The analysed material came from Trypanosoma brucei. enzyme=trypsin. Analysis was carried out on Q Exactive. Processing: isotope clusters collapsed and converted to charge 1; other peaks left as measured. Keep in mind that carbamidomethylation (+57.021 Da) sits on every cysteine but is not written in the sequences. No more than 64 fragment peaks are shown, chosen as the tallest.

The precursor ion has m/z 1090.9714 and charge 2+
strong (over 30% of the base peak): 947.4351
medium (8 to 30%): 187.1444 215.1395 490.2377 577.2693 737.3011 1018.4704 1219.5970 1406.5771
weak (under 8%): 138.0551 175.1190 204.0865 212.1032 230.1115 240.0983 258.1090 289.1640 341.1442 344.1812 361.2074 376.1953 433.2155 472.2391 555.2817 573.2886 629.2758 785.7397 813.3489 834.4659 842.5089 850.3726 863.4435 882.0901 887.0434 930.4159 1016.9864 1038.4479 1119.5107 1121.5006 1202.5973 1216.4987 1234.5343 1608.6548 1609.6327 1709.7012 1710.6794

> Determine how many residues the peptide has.
It has 21 residues.

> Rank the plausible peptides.
1. TLEQTSDGDDTAPLCSGGSNR 0.99

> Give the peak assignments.
- 175.1190: y1
- 187.1444: a2
- 212.1032: int QT-H2O
- 215.1395: b2
- 230.1115: int QT
- 240.0983: int EQ-H2O
- 258.1090: int EQ
- 289.1640: y2
- 344.1812: b3
- 376.1953: y3
- 433.2155: y4
- 472.2391: b4
- 490.2377: y5
- 555.2817: b5-H2O
- 573.2886: b5
- 577.2693: y6
- 737.3011: y7
- 850.3726: y8
- 930.4159: y9-NH3
- 947.4351: y9
- 1018.4704: y10
- 1119.5107: y11
- 1216.4987: b12-H2O
- 1234.5343: y12
- 1406.5771: y14
- 1608.6548: y16
- 1709.7012: y17

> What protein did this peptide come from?
Rac serine-threonine kinase, putative (Tb06.4M18.630, Q584T1), residues 108 to 128.